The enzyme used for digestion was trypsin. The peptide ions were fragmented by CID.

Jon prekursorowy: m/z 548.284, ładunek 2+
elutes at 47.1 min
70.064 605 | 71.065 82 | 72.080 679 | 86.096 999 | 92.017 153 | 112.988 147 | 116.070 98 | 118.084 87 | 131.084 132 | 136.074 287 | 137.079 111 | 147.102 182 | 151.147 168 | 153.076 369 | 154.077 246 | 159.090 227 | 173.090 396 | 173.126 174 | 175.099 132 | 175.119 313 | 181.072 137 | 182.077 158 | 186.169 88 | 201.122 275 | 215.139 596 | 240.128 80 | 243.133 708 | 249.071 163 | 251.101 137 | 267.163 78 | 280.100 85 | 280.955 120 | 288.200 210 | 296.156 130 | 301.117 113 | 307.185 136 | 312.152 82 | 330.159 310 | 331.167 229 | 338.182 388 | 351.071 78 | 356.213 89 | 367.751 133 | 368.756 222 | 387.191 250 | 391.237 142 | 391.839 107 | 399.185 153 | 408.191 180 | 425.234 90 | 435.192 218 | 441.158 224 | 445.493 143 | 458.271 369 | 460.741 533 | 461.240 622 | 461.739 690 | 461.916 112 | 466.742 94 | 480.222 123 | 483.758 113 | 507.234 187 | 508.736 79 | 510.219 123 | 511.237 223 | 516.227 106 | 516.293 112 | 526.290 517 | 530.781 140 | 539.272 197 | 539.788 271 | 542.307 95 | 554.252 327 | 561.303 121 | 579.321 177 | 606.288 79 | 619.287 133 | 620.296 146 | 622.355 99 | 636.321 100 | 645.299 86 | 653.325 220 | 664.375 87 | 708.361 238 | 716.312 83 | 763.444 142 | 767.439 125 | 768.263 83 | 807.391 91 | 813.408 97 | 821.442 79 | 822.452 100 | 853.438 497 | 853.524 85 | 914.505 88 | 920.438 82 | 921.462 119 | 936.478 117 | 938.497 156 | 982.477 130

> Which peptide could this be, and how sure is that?
1. LESLVSEYR [0.90]

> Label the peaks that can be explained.
72.08 [immonium V], 86.10 [immonium L/I], 136.07 [immonium Y], 175.12 [y1], 215.14 [a2], 243.13 [b2], 312.15 [b3-H2O], 338.18 [y2], 425.23 [b4-H2O], 539.27 [prec-H2O++], 554.25 [y4], 653.33 [y5], 853.44 [y7], 921.46 [b8], 982.48 [y8]

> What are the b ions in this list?
b2 and b8.

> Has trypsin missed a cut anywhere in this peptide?
Missed cleavages: none.

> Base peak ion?
m/z 86.096 represents immonium L/I, namely the immonium ion of leucine or isoleucine.